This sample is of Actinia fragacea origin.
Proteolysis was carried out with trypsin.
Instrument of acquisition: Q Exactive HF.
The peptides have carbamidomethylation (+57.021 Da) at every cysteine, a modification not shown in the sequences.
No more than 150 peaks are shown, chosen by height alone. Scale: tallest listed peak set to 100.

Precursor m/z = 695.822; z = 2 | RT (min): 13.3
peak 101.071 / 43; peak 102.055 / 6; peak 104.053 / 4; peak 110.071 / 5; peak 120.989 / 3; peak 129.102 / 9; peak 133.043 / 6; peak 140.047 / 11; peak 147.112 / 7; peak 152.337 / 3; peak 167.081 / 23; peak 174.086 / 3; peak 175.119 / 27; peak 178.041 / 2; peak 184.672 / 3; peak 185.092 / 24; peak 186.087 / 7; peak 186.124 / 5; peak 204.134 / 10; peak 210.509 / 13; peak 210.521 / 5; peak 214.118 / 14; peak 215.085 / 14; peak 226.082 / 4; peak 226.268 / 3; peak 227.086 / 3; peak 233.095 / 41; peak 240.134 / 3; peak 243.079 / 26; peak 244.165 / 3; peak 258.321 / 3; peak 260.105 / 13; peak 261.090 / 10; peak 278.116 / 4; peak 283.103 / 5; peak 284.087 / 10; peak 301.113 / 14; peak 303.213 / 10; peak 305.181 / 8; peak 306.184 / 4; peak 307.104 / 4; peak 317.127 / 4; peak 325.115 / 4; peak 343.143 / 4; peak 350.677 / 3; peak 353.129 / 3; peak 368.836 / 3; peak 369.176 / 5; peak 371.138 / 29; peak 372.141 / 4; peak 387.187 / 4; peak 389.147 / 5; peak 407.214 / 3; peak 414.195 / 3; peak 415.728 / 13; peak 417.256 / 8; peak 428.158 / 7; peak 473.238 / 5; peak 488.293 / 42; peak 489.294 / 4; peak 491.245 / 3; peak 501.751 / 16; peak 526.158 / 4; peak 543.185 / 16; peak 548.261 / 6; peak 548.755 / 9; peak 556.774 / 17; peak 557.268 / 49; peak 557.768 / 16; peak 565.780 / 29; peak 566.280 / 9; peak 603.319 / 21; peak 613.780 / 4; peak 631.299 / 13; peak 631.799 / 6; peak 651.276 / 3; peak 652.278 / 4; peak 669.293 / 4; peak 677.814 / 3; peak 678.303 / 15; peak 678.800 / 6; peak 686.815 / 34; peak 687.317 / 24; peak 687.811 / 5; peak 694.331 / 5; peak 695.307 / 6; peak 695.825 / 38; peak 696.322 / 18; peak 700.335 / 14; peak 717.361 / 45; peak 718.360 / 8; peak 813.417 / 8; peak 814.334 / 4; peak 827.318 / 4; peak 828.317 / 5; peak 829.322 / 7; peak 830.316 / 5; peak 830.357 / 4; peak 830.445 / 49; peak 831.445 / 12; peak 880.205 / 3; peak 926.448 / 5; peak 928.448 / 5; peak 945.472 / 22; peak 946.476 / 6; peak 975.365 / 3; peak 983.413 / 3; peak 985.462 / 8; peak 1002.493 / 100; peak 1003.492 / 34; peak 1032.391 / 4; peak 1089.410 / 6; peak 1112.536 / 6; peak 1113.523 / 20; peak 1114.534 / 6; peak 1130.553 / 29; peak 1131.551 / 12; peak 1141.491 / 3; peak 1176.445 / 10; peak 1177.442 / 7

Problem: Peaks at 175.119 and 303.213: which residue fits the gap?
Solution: Gap: 128.094 | Match: lysine (K) | Residue mass: 128.095

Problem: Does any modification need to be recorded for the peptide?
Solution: No modifications to list.

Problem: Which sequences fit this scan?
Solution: EMQGDLNDANKR [0.99]

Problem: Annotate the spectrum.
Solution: 101.07 -> imm Q; 102.06 -> a1; 104.05 -> imm M; 175.12 -> y1; 186.09 -> QG internal; 233.10 -> a2; 243.08 -> b2-18; 260.11 -> MQ internal; 261.09 -> b2; 301.11 -> QGD internal; 303.21 -> y2; 317.13 -> MQG internal; 371.14 -> b3-18; 372.14 -> b3-18 isotope; 389.15 -> b3; 407.21 -> y7-17^2; 414.20 -> QGDL internal; 415.73 -> y7^2; 417.26 -> y3; 428.16 -> b4-18; 473.24 -> y8^2; 488.29 -> y4; 489.29 -> y4 isotope; 501.75 -> y9^2; 543.19 -> b5-18; 556.77 -> y10-18^2; 557.27 -> y10-17^2; 557.77 -> y10-17^2 isotope; 565.78 -> y10^2; 566.28 -> y10^2 isotope; 603.32 -> y5; 631.30 -> y11^2; 631.80 -> y11^2 isotope; 686.82 -> parent-18^2; 687.32 -> parent-18^2 isotope; 695.83 -> parent^2; 696.32 -> parent^2 isotope; 700.34 -> y6-17; 717.36 -> y6; 718.36 -> y6 isotope; 813.42 -> y7-17; 830.45 -> y7; 831.45 -> y7 isotope; 928.45 -> y8-17; 945.47 -> y8; 946.48 -> y8 isotope; 985.46 -> y9-17; 1002.49 -> y9; 1003.49 -> y9 isotope; 1112.54 -> y10-18; 1113.52 -> y10-17; 1114.53 -> y10-17 isotope; 1130.55 -> y10; 1131.55 -> y10 isotope

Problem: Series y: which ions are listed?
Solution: y1, y2, y3, y4, y5, y6, y7, y8, y9, y10 and y11.